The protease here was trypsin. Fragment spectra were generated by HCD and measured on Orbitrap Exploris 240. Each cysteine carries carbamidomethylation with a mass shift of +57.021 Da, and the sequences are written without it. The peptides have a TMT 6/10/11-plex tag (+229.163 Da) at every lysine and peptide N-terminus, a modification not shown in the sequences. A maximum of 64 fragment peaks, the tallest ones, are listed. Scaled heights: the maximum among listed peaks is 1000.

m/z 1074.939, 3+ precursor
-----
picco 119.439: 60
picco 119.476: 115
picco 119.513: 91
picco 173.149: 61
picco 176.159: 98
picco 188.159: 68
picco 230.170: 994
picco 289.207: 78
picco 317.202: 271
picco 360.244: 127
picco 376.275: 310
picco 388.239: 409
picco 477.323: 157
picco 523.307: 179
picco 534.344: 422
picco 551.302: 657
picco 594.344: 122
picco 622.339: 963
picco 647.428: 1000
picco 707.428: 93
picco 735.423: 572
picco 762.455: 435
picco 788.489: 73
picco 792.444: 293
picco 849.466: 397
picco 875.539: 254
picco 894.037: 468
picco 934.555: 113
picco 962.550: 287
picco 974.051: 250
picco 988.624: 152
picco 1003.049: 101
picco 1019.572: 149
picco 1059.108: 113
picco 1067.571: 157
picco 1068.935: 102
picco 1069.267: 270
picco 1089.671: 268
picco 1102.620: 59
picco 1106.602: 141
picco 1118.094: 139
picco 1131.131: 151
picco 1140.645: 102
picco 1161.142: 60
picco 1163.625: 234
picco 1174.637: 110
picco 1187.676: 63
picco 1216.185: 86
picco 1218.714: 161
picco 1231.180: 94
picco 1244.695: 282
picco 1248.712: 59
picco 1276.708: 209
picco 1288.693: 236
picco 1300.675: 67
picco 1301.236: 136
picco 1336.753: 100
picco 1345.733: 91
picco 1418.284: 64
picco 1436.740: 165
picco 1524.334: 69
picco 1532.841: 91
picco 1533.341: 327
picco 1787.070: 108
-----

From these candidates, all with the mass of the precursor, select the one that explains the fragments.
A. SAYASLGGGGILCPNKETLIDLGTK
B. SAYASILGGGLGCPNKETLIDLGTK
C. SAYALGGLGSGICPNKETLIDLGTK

The answer is SAYALGGLGSGICPNKETLIDLGTK, option C.

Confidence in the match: 99%
Marked peaks: 230.17 cleaved tag, 289.21 a1, 317.20 b1, 360.24 a2, 376.28 y1, 388.24 b2, 477.32 y2, 523.31 a3, 534.34 y3, 551.30 b3, 594.34 a4, 622.34 b4, 647.43 y4, 707.43 a5, 735.42 b5, 762.46 y5, 788.49 y10 2+, 792.44 b6, 849.47 b7, 875.54 y6, 894.04 y12 2+, 934.56 a8, 962.55 b8, 974.05 y13 2+, 988.62 y7, 1003.05 b16 2+, 1019.57 b9, 1059.11 y15 2+, 1067.57 b17 2+, 1068.94 prec-H2O 3+, 1069.27 prec-NH3 3+, 1089.67 y8, 1102.62 y16 2+, 1106.60 b10, 1118.09 b18 2+, 1131.13 y17 2+, 1163.63 b11, 1174.64 b19 2+, 1187.68 y18 2+, 1216.19 y19 2+, 1218.71 y9, 1231.18 b20 2+, 1244.70 y20 2+, 1248.71 a12, 1276.71 b12, 1288.69 b21 2+, 1301.24 y21 2+, 1336.75 y22 2+, 1418.28 y23 2+, 1436.74 b13, 1787.07 y12